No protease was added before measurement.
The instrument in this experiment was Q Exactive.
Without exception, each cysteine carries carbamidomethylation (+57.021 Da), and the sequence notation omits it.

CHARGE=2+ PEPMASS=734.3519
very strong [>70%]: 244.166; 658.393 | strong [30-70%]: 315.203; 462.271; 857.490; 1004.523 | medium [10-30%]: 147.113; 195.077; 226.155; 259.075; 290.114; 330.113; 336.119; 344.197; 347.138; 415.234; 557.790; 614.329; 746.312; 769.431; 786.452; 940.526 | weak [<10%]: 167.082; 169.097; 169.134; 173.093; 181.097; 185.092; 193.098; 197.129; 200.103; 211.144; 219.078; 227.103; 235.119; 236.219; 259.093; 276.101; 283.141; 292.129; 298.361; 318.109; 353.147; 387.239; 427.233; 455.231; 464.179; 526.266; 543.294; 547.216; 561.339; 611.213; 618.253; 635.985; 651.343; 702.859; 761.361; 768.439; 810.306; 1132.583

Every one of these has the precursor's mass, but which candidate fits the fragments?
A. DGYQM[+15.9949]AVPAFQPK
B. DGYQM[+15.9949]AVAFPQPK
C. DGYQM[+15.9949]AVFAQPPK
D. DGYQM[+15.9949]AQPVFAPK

D fits best.

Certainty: 99%
What each peak is:
147.11	y(1)
169.10	AP internal
169.13	PV-CO internal
197.13	PV internal
200.10	AQ internal
219.08	M[+15.9949]A internal
226.16	y(2)-H2O
244.17	y(2)
276.10	QM[+15.9949] internal
292.13	YQ internal
315.20	y(3)
318.11	b(3)-H2O
336.12	b(3)
344.20	PVF internal
347.14	QM[+15.9949]A internal
415.23	PVFA internal
462.27	y(4)
464.18	b(4)
547.22	b(5)-CH4SO
561.34	y(5)
611.21	b(5)
618.25	b(6)-CH4SO
658.39	y(6)
746.31	b(7)-CH4SO
769.43	y(7)-NH3
786.45	y(7)
810.31	b(7)
857.49	y(8)
940.53	y(9)-CH4SO
1004.52	y(9)
1132.58	y(10)